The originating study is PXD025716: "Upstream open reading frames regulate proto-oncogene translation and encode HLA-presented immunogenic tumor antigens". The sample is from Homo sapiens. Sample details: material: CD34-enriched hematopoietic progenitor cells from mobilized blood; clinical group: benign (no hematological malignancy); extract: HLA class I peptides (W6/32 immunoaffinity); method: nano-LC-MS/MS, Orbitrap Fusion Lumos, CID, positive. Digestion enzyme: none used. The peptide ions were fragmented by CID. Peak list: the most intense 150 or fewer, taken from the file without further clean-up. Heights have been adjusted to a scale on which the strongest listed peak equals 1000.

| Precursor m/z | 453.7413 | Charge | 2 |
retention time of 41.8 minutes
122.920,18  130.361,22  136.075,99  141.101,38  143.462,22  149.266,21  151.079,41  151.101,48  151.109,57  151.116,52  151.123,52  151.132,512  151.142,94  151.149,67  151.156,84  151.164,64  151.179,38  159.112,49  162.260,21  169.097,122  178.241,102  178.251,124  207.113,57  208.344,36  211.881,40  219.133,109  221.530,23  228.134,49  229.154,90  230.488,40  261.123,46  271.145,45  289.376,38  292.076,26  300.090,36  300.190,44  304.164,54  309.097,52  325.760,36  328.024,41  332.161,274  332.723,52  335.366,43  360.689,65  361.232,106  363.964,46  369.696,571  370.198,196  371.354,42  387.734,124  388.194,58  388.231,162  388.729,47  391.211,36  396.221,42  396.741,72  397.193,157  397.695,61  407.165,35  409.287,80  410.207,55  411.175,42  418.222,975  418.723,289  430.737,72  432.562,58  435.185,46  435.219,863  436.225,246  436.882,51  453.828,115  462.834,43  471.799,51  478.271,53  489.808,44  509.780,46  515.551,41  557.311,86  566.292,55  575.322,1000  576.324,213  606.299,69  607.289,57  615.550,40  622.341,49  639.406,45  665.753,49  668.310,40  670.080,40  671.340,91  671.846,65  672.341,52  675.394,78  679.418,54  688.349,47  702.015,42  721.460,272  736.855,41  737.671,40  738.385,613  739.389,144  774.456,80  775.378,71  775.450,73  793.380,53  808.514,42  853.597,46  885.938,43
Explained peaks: y2 at 219.133; y4 at 478.271; y5 at 575.322; y6 at 738.385; y6++ at 369.696; y7++ at 418.222; b2 at 169.097; b3 at 332.161; b5 at 557.311; b6 at 688.349; b7 at 775.378; b7++ at 388.194; y6-H2O++ at 360.689; a2 at 141.101; a3 at 304.164; int(PY) at 261.123; imm. Y at 136.075; y6++ isotope at 370.198; y7++ isotope at 418.723; y5 isotope at 576.324; y6 isotope at 739.389
Top candidate: APYPKMSL
Match probability: 0.99
Not ruled out: n/a
Error: -0.0 ppm
Explained intensity: 44%
Cleavages seen: 7 of 7
Source protein: Megakaryocyte-associated tyrosine-protein kinase (MATK, P42679)
Organism: Homo sapiens